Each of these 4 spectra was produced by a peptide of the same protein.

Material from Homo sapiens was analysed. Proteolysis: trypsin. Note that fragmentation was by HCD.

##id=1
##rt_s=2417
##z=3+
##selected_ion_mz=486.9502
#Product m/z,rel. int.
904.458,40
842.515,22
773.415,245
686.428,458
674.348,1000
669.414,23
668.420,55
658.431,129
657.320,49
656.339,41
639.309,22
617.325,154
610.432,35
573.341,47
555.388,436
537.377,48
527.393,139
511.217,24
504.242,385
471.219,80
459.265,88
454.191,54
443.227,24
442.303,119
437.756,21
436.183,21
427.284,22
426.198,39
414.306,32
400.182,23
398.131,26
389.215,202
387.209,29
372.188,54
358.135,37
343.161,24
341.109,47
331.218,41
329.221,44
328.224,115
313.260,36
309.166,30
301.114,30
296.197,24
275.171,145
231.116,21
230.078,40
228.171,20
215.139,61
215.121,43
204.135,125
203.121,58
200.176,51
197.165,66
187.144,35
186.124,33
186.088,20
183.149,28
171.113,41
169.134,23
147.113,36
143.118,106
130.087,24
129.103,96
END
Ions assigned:
y1 +K: 147.11
y2 +G: 204.14
y3 +A: 275.17
y4 +N: 389.22
y5 +D: 504.24
y6 +L: 617.33
y6^2: 309.17
y7 +G: 674.35
y8 +V: 773.42
y8^2: 387.21
y9 +M: 904.46
b2 +KV: 228.17
b3 +T: 329.22
b4 +L: 442.30
b5 +L: 555.39
b6 +M: 686.43
b8 +VG: 842.52
y1-H2O: 129.10
y1-NH3: 130.09
y2-H2O: 186.12
y4-NH3: 372.19
y7-H2O: 656.34
y7-NH3: 657.32
b5-H2O: 537.38
b6-H2O: 668.42
a2: 200.18
a4: 414.31
a5: 527.39
a6: 658.43
int GL-CO: 143.12
int GL: 171.11
int NA: 186.09
int TL-CO: 187.14
int MV-CO: 203.12
int TL: 215.14
int DN: 230.08
int MV: 231.12
int DNA: 301.11
int TLL: 328.22
int LDN: 343.16
int DNAG: 358.14
int GLDN: 400.18
int TLLM: 459.27
Best candidate: KVTLLMVGLDNAGK [99%]

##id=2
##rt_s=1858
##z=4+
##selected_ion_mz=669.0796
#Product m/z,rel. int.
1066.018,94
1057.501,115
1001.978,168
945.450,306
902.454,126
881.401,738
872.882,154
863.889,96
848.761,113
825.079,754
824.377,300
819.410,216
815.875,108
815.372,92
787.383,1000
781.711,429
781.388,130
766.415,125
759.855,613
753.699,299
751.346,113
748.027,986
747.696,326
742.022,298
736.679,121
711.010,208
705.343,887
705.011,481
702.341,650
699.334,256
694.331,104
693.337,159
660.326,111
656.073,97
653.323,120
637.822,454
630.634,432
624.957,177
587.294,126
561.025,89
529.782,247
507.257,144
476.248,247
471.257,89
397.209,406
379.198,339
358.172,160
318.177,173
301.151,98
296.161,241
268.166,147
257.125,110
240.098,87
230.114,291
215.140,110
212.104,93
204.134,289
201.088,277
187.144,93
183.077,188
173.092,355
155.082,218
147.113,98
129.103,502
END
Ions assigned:
y1 +K: 147.11
y2 +G: 204.13
y3 +N: 318.18
y5 +SA: 476.25
y9: 902.45
y10^2 +R: 529.78
y11^2 +D: 587.29
y12^2 +T: 637.82
y13^2 +E: 702.34
y14^2 +D: 759.86
y15^2 +E: 824.38
y16^2 +N: 881.40
y17^2 +K: 945.45
y17^3: 630.63
y18^2 +L: 1001.98
y19^2 +Q: 1066.02
y19^3: 711.01
y20^3 +Q: 753.70
y21^3 +T: 787.38
y22^3 +L: 825.08
y23^3 +A: 848.76
b2 +EA: 201.09
y1-H2O: 129.10
y3-NH3: 301.15
y5-NH3^2: 230.11
y13-H2O^2: 693.34
y14-NH3^2: 751.35
y15-H2O^2: 815.37
y15-NH3^2: 815.88
y16-NH3^2: 872.88
y19-NH3^2: 1057.50
b2-H2O: 183.08
b3-H2O: 296.16
b4-H2O: 397.21
b6-H2O: 653.32
b7-H2O: 766.42
a2: 173.09
int LT-CO: 187.14
int LT: 215.14
int QQ: 257.13
int TQQ: 358.17
int LTQQ: 471.26
Best candidate: EALTQQLKNEDETDRPSLESANGK [99%]

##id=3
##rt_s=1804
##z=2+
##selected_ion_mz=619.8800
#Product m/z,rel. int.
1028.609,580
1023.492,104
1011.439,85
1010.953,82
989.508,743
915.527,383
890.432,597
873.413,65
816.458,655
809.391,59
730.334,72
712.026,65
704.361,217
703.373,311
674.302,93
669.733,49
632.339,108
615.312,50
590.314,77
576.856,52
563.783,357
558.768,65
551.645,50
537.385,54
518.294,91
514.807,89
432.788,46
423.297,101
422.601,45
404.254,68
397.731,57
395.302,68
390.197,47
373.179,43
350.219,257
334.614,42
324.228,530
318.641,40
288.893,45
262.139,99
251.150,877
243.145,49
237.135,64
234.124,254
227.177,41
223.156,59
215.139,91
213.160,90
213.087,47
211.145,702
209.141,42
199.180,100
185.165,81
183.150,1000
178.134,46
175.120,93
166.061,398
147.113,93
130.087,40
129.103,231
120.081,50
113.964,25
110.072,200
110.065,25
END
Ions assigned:
y1 +K: 147.11
y2 +D: 262.14
y3 +Q: 390.20
y4 +K: 518.29
y5 +N: 632.34
y6 +A: 703.37
y7 +L: 816.46
y8 +V: 915.53
y9 +L: 1028.61
y9^2: 514.81
b2 +PI: 211.15
b3 +L: 324.23
b4 +V: 423.30
y1-H2O: 129.10
y1-NH3: 130.09
y5-NH3: 615.31
a2: 183.15
a4: 395.30
int LV-CO: 185.17
int IL-CO: 199.18
int LV: 213.16
int IL: 227.18
int NK: 243.15
Best candidate: PILVLANKQDK [99%]

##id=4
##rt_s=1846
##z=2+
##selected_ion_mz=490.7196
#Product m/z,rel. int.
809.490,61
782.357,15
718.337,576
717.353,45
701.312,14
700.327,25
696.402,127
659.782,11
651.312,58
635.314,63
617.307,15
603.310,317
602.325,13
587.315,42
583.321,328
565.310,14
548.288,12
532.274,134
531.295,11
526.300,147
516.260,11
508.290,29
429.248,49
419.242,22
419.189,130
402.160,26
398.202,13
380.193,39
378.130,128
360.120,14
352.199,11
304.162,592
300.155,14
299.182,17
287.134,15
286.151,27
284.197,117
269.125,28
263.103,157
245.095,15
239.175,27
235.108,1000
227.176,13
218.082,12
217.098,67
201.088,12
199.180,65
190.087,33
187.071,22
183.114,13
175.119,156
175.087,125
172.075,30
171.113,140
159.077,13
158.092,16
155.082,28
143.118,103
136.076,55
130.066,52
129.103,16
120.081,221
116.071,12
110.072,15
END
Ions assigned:
y1 +R: 175.12
y2 +E: 304.16
y3 +N(+0.98): 419.19
y4 +L: 532.27
y5 +A: 603.31
y6 +D: 718.34
b2 +DF: 263.10
b3 +D: 378.13
y1-NH3: 158.09
y2-H2O: 286.15
y2-NH3: 287.13
y3-NH3: 402.16
y6-H2O: 700.33
y6-NH3: 701.31
b2-H2O: 245.10
b3-H2O: 360.12
a2: 235.11
int DA-CO: 159.08
int DA: 187.07
int DAL: 300.16
immonium F: 120.08
Best candidate: DFDALN(+0.98)ER [99%]

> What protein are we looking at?
ADP-ribosylation factor-like protein 13B (ARL13B, Q3SXY8).

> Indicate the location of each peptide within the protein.
KVTLLMVGLDNAGK (21-34), PILVLANKQDK (124-134), DFDALNER (193-200), EALTQQLKNEDETDRPSLESANGK (322-345).

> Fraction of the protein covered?
57 of 428 residues covered (13%).